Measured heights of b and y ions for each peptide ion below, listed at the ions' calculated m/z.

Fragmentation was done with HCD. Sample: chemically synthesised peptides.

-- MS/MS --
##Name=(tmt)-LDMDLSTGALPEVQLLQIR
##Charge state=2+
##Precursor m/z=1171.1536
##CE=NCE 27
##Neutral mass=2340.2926
	175.1190  37 <y1>
	343.2543  17 <b1>
	416.2616  14 <y3>
	458.2812  62 <b2>
	589.3217  14 <b3>
	642.4297  10 <y5>
	704.3486  100 <b4>
	770.4883  9 <y6>
	817.4327  31 <b5>
	869.5567  26 <y7>
	904.4647  27 <b6>
	1005.5124  16 <b7>
	1062.5339  13 <b8>
	1095.6521  85 <y9>
	1133.5710  40 <b9>
	1208.7361  21 <y10>
	1246.6550  59 <b10>
	1279.7732  8 <y11>
	1336.7947  21 <y12>
	1437.8424  10 <y13>
	1472.7504  9 <b12>
	1524.8744  9 <y14>
	1637.9585  13 <y15>

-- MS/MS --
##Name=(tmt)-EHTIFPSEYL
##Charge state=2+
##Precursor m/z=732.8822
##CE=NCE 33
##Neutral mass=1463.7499
	132.1019  6 <y1>
	295.1652  26 <y2>
	359.2128  7 <b1>
	424.2078  2 <y3>
	429.2396  34 <b5 2+>
	477.7660  5 <b6 2+>
	496.2717  11 <b2>
	521.2820  9 <b7 2+>
	585.8033  19 <b8 2+>
	597.3194  36 <b3>
	608.2926  29 <y5>
	710.4034  79 <b4>
	755.3610  8 <y6>
	857.4719  100 <b5>
	1041.5566  4 <b7>
	1170.5992  12 <b8>

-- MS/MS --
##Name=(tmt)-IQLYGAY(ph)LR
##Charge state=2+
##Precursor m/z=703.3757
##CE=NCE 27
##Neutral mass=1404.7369
	175.1190  68 <y1>
	288.2030  8 <y2>
	343.2543  100 <b1>
	471.3128  51 <b2>
	531.2327  8 <y3>
	584.3969  51 <b3>
	659.2913  53 <y5>
	747.4603  40 <b4>
	804.4817  12 <b5>
	822.3546  39 <y6>
	875.5188  27 <b6>
	935.4387  19 <y7>
	1063.4972  10 <y8>
	1118.5485  19 <b7>
	1231.6326  21 <b8>

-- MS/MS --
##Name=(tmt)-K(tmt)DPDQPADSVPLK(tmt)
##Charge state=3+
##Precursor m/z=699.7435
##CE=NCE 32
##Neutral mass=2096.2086
	293.7099  10 <y3 2+>
	351.7312  70 <b2 2+>
	376.2757  20 <y1>
	457.7710  82 <b4 2+>
	489.3598  7 <y2>
	521.8003  31 <b5 2+>
	528.3185  1 <y8 2+>
	570.3267  5 <b6 2+>
	586.4125  100 <y3>
	592.3478  2 <y9 2+>
	605.8452  11 <b7 2+>
	663.3587  40 <b8 2+>
	685.4810  6 <y4>
	702.4550  12 <b2>
	706.8748  36 <b9 2+>
	756.4089  27 <b10 2+>
	772.5130  15 <y5>
	887.5400  10 <y6>
	914.5347  9 <b4>
	958.5771  4 <y7>
	1042.5934  10 <b5>
	1055.6299  12 <y8>
	1183.6884  7 <y9>
	1325.7102  2 <b8>
	1395.7681  7 <y11>
	1412.7422  2 <b9>
	1511.8105  2 <b10>

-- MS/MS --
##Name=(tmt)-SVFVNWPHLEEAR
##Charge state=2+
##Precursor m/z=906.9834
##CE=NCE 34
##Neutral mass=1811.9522
	175.1190  39 <y1>
	246.1561  50 <y2>
	317.2022  66 <b1>
	375.1987  28 <y3>
	416.2707  63 <b2>
	504.2412  11 <y4>
	563.3391  74 <b3>
	598.8243  29 <b8 2+>
	617.3253  9 <y5>
	655.3664  10 <b9 2+>
	662.4075  40 <b4>
	719.8876  28 <b10 2+>
	754.3842  9 <y6>
	776.4504  81 <b5>
	784.4089  16 <b11 2+>
	819.9275  13 <b12 2+>
	851.4370  100 <y7>
	962.5297  57 <b6>
	1037.5164  32 <y8>
	1151.5592  47 <y9>
	1250.6277  34 <y10>
	1397.6960  41 <y11>
	1438.7681  6 <b10>
	1496.7645  19 <y12>
	1567.8107  7 <b11>

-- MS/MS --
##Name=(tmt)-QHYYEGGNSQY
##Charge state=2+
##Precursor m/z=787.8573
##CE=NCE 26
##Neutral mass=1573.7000
	182.0812  3 <y1>
	310.1397  14 <y2>
	358.2288  12 <b1>
	397.1718  5 <y3>
	475.7321  16 <b5 2+>
	495.2877  30 <b2>
	504.2429  12 <b6 2+>
	532.7536  21 <b7 2+>
	589.7750  61 <b8 2+>
	625.2576  13 <y6>
	633.2911  100 <b9 2+>
	658.3510  45 <b3>
	697.3203  68 <b10 2+>
	754.3002  6 <y7>
	821.4144  49 <b4>
	917.3635  5 <y8>
	950.4570  65 <b5>
	1007.4784  21 <b6>
	1064.4999  29 <b7>
	1080.4269  3 <y9>
	1178.5428  47 <b8>
	1265.5748  27 <b9>

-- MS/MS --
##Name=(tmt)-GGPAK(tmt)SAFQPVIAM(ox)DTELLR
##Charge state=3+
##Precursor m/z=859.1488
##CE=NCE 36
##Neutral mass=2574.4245
	175.1190  13 <y1>
	287.1917  3 <b1>
	288.2030  2 <y2>
	344.2131  3 <b2>
	401.2871  7 <y3>
	435.2841  9 <b5 2+>
	478.8001  10 <b6 2+>
	512.3030  2 <b4>
	514.3187  27 <b7 2+>
	530.3297  4 <y4>
	587.8528  35 <b8 2+>
	631.3774  29 <y5>
	651.8821  100 <b9 2+>
	700.4086  9 <b10 2+>
	746.4043  5 <y6>
	749.9427  32 <b11 2+>
	806.4848  19 <b12 2+>
	842.0034  8 <b13 2+>
	869.5609  2 <b5>
	893.4397  2 <y7>
	956.5930  2 <b6>
	964.4768  6 <y8>
	973.0345  2 <b15 2+>
	1027.6300  4 <b7>
	1077.5609  4 <y9>
	1088.0796  1 <b17 2+>
	1144.6217  3 <b18 2+>
	1174.6985  7 <b8>
	1201.1637  1 <b19 2+>
	1273.6820  10 <y11>
	1302.7571  10 <b9>

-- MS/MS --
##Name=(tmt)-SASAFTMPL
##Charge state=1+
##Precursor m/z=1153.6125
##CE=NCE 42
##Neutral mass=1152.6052
	229.1547  17 <y2>
	317.2022  43 <b1>
	388.2393  45 <b2>
	475.2714  100 <b3>
	546.3085  85 <b4>
	693.3769  47 <b5>
	794.4246  11 <b6>

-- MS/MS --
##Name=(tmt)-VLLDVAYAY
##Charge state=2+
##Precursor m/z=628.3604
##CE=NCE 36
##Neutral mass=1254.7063
	182.0812  18 <y1>
	253.1183  11 <y2>
	329.2386  7 <b1>
	442.3227  10 <b2>
	555.4067  9 <b3>
	670.4337  88 <b4>
	769.5021  62 <b5>
	840.5392  100 <b6>
	1003.6025  7 <b7>

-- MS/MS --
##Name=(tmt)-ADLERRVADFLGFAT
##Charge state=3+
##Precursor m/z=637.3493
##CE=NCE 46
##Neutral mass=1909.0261
	120.0655  52 <y1>
	191.1026  19 <y2>
	301.2073  17 <b1>
	407.7346  5 <b5 2+>
	416.2343  91 <b2>
	485.7852  7 <b6 2+>
	529.3184  12 <b3>
	535.3194  5 <b7 2+>
	570.8380  17 <b8 2+>
	628.3514  100 <b9 2+>
	658.3609  34 <b4>
	701.8857  17 <b10 2+>
	758.4277  12 <b11 2+>
	786.9384  21 <b12 2+>
	814.4620  9 <b5>

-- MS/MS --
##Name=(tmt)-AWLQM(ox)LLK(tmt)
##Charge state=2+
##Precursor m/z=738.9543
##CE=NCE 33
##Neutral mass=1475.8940
	301.2073  83 <b1>
	376.2757  100 <y1>
	487.2866  61 <b2>
	489.3598  42 <y2>
	600.3707  56 <b3>
	602.4438  30 <y3>
	728.4293  46 <b4>
	749.4792  20 <y4>
	877.5378  18 <y5>
	988.5488  14 <b6>
	990.6219  19 <y6>
	1101.6328  17 <b7>
	1176.7012  25 <y7>

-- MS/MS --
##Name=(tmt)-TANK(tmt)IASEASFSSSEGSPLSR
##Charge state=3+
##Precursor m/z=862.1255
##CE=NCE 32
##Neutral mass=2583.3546
	175.1190  59 <y1>
	262.1510  12 <y2>
	280.1635  2 <y5 2+>
	331.2179  29 <b1>
	402.2550  15 <b2>
	437.2816  44 <b4 2+>
	472.2878  40 <y4>
	493.8236  67 <b5 2+>
	529.3422  77 <b6 2+>
	559.3198  8 <y5>
	572.8582  38 <b7 2+>
	616.3413  80 <y6>
	637.3795  100 <b8 2+>
	672.8980  74 <b9 2+>
	716.4140  76 <b10 2+>
	745.3839  21 <y7>
	789.9482  28 <b11 2+>
	832.4159  29 <y8>
	873.5558  6 <b4>
	876.9803  10 <b13 2+>
	919.4479  43 <y9>
	985.0176  13 <b15 2+>
	1006.4800  62 <y10>
	1013.5283  9 <b16 2+>
	1035.0393  6 <y18 2+>
	1057.0443  17 <b17 2+>
	1127.5792  7 <y20 2+>
	1153.5483  24 <y11>
	1205.6288  22 <b20 2+>
	1240.5804  35 <y12>
	1311.6176  26 <y13>
	1440.6602  7 <y14>
	1527.6921  16 <y15>
	1598.7292  13 <y16>

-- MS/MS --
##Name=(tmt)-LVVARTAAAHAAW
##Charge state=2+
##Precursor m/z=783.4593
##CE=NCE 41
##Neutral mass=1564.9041
	205.0972  15 <y1>
	276.1343  6 <y2>
	343.2543  47 <b1>
	435.2921  4 <b6 2+>
	442.3227  34 <b2>
	470.8107  7 <b7 2+>
	484.2303  9 <y4>
	506.3293  24 <b8 2+>
	541.3911  27 <b3>
	541.8478  37 <b9 2+>
	555.2674  2 <y5>
	610.3773  100 <b10 2+>
	612.4282  14 <b4>
	645.8958  35 <b11 2+>
	681.4144  8 <b12 2+>
	768.5293  2 <b5>
	940.6141  3 <b7>
	954.4904  1 <y9>
	1011.6512  11 <b8>
	1025.5276  3 <y10>
	1082.6884  23 <b9>
	1124.5959  4 <y11>
	1223.6643  9 <y12>

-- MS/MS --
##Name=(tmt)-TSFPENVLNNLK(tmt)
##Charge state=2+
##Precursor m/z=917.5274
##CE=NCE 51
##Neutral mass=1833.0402
	331.2179  86 <b1>
	376.2757  43 <y1>
	418.2499  100 <b2>
	489.3598  16 <y2>
	565.3184  52 <b3>
	603.4027  6 <y3>
	662.3711  2 <b4>
	717.4457  4 <y4>
	791.4137  20 <b5>
	905.4566  21 <b6>